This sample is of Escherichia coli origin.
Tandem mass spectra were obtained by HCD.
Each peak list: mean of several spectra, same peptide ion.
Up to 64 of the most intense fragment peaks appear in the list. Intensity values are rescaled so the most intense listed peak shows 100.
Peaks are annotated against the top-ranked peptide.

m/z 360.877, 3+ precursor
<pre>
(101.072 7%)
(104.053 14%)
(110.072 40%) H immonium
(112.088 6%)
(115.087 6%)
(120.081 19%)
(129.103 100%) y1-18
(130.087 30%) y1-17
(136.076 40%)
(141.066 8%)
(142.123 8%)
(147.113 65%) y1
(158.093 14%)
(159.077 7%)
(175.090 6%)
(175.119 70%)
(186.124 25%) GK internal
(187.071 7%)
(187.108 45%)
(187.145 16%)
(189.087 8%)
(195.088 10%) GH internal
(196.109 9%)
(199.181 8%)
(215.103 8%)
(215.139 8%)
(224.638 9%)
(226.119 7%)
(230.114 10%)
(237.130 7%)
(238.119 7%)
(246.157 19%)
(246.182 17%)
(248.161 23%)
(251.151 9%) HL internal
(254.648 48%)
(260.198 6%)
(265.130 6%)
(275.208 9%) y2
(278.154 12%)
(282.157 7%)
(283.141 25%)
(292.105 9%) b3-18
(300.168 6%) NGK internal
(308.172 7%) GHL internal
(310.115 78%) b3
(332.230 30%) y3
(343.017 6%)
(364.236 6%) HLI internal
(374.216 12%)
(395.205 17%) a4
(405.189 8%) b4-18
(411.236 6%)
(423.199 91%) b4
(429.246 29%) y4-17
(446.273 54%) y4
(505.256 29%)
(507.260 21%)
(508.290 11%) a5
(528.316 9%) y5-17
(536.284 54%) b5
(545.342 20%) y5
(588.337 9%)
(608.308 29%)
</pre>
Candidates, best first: {"DGHLIVNGKK": "very high, 99%"}
Mods: none
Calculated mass: 1079.6087 Da
Backbone bonds with an ion: 7 of 9
Protein: Glyceraldehyde-3-phosphate dehydrogenase A (gapA, P0A9B2)
Taxon: Escherichia coli